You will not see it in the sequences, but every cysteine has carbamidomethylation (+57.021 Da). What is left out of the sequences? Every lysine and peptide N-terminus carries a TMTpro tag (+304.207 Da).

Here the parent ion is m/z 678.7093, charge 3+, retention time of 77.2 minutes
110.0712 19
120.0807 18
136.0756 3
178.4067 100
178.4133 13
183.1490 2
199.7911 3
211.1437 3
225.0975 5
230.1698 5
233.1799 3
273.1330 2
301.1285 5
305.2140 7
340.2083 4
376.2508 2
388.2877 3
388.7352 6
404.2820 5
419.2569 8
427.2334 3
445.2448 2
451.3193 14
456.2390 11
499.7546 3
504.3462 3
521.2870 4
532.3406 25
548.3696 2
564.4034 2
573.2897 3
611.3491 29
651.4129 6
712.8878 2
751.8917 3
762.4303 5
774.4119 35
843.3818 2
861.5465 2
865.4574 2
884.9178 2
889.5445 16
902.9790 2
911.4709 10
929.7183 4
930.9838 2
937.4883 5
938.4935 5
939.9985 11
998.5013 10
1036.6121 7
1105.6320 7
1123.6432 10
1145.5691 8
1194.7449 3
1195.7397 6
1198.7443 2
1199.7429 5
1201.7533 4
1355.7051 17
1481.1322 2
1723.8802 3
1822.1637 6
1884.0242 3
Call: NLFPLFSHYCK, 0.99
Chemical formula: C84[13C]14H146N18[15N]4O22S
Error: +0.3 ppm
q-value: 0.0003
Protein match: RAD50-interacting protein 1 (RINT1, Q6NUQ1)
Protein positions: 711-721
Observed mass: 2033.106 Da
Explained peaks:
- y1, 451.3193
- y2, 611.3491
- y3, 774.4119
- y4, 911.4709
- y4++, 456.2390
- y5, 998.5013
- y5++, 499.7546
- y6, 1145.5691
- y6++, 573.2897
- y8, 1355.7051
- y9++, 751.8917
- b1, 419.2569
- b2, 532.3406
- b5, 889.5445
- b6, 1036.6121
- b7, 1123.6432
- b7-H2O, 1105.6320
- a2, 504.3462
- a3, 651.4129
- a5, 861.5465
- internal PL-CO, 183.1490
- internal PL, 211.1437
- internal SH, 225.0975
- internal HY-CO, 273.1330
- internal HY, 301.1285
- internal PLFS, 445.2448
- imm. H, 110.0712
- imm. F, 120.0807
- imm. Y, 136.0756
- cleaved tag, 305.2140

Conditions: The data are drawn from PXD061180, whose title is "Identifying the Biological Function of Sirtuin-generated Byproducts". The origin of the sample is Homo sapiens. Sample conditions: strain: HCT116; material: cell lysate; extract: soluble fraction after 48-58 °C heat gradient; multiplexed treatments: water control, O-acetyl-ADP-ribose, ADP-ribose, nicotinamide, NAD, AMP (1 mM each). Protease used: trypsin. Fragmentation was carried out by HCD, with Orbitrap Fusion Lumos as the instrument.